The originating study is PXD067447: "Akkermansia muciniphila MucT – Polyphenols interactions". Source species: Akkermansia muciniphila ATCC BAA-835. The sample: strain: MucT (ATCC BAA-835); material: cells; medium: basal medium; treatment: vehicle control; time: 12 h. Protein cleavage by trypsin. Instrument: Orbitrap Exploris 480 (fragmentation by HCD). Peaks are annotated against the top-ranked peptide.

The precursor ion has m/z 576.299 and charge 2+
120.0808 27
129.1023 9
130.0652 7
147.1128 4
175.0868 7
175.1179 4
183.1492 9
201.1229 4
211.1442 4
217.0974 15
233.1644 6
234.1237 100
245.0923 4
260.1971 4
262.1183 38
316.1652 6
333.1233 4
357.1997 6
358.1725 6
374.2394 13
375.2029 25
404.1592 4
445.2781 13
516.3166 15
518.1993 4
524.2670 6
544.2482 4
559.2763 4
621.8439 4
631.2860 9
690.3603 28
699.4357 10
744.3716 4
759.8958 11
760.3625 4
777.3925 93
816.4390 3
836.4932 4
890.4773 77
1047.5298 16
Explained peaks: y1 +K (147.11), y2 +L (260.20), y3 +N (374.24), y4 +A (445.28), y5 +A (516.32), y6 +C(+71.04) (690.36), y7 +S (777.39), y8 +L (890.48), b2 +NF (262.12), b3 +L (375.20), y1-H2O (129.10), y7-NH3 (760.36), b2-NH3 (245.09), b3-NH3 (358.17), a2 (234.12), internal LS (201.12), internal SC(+71.04)A (333.12), internal SC(+71.04)AA (404.16), F immonium (120.08)
Candidate: NFLSC(+71.04)AANLK, good
Mods: propionamide on C5
Chemical formula: C50H82N14O15S
Theoretical neutral mass: 1150.5805 Da
Matched intensity: 76%
From protein: GMP synthase (glutamine-hydrolyzing) (Amuc_0738, B2UQ39)
Residues: 182-191
Organism: Akkermansia muciniphila
Measured neutral mass: 1150.583 Da